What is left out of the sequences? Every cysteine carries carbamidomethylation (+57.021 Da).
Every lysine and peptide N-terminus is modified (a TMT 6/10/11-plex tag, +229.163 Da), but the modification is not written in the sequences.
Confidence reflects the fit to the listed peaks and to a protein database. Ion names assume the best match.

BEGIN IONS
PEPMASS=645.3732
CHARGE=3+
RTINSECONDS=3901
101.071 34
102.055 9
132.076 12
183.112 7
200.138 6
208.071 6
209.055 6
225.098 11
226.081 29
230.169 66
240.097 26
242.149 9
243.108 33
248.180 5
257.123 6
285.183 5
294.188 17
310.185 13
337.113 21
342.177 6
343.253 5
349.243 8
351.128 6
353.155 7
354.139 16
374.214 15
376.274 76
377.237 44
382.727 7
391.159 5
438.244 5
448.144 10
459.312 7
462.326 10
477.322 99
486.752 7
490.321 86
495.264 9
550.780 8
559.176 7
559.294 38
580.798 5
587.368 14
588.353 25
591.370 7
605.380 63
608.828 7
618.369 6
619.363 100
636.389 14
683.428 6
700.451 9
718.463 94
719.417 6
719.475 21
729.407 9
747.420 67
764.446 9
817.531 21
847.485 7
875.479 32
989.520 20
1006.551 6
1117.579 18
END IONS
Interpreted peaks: 376.274 [y1], 477.322 [y2], 605.380 [y3], 718.463 [y4], 817.531 [y5], 377.237 [b1], 490.321 [b2], 619.363 [b3], 747.420 [b4], 875.479 [b5], 989.520 [b6], 1117.579 [b7], 459.312 [y2-H2O], 587.368 [y3-H2O], 588.353 [y3-NH3], 294.188 [y3-H2O^2], 700.451 [y4-H2O], 729.407 [b4-H2O], 349.243 [a1], 462.326 [a2], 591.370 [a3], 847.485 [a5], 242.149 [LQ internal], 243.108 [QN internal], 257.123 [QQ internal], 342.177 [NQV internal], 101.071 [imm Q], 102.055 [imm E], 230.169 [tag ion]
First choice: FLEQQNQVLQTK (0.99)
Chemical formula: C81[13C]8H146N20[15N]2O25; Theoretical neutral mass: 1933.1039 Da; Precursor error: -3.1 ppm; Intensity explained: 73%; Backbone bonds with an ion: 11 of 11; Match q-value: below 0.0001; Measured neutral mass: 1933.098 Da; Order not shown by the fragments: none

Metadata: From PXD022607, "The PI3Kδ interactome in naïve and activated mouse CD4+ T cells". Sample organism: Mus musculus. Recorded for this sample: material: CD4+ T cell blasts; extract: streptavidin affinity purification; mixed: p110δ-AviTag vs control pull-down, unstimulated vs TCR-stimulated. Cleavage enzyme: trypsin. Spectra were acquired by HCD fragmentation; the instrument was Q Exactive Plus.